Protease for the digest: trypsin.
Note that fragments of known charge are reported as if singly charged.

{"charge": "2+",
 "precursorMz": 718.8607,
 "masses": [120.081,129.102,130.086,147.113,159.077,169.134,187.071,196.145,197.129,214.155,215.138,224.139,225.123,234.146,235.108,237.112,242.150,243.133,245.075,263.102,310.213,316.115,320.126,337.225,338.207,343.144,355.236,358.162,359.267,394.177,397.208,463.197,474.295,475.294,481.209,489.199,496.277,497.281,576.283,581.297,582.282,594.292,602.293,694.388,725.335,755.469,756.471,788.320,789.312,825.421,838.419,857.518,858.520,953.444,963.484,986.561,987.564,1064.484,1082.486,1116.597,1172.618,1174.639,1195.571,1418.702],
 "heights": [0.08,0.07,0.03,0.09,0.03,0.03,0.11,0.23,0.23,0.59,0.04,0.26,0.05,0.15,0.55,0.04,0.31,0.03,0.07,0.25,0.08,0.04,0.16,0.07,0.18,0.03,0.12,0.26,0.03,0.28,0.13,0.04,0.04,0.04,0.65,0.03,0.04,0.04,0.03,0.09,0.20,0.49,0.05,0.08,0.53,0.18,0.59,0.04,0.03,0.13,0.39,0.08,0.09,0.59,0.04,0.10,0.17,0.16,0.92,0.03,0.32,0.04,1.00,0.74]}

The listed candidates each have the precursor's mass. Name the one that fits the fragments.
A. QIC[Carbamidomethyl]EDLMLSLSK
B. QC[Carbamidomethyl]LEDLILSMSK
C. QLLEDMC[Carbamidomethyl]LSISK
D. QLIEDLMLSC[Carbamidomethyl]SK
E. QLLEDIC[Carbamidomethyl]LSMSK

D; QLIEDLMLSC[Carbamidomethyl]SK. Count of matched b and y ions: 4 for A, 2 for B, 8 for C, 12 for D and 9 for E.

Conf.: 0.99
Peak assignments: 147.113 -> y1+ +K; 234.146 -> y2+ +S; 394.177 -> y3+ +C[Carbamidomethyl]; 481.209 -> y4+ +S; 594.292 -> y5+ +L; 725.335 -> y6+ +M; 838.419 -> y7+ +L; 953.444 -> y8+ +D; 1082.486 -> y9+ +E; 1195.571 -> y10+ +I; 242.150 -> b2+ +QL; 355.236 -> b3+ +I; 129.102 -> y1-H2O+; 130.086 -> y1-NH3+; 463.197 -> y4-H2O+; 576.283 -> y5-H2O+; 1064.484 -> y9-H2O+; 224.139 -> b2-H2O+; 225.123 -> b2-NH3+; 337.225 -> b3-H2O+; 338.207 -> b3-NH3+; 581.297 -> b5-H2O+; 582.282 -> b5-NH3+; 825.421 -> b7-H2O+; 214.155 -> a2+; 215.138 -> int IE-CO; 243.133 -> int IE; 245.075 -> int ED; 358.162 -> int IED; 489.199 -> int EDLM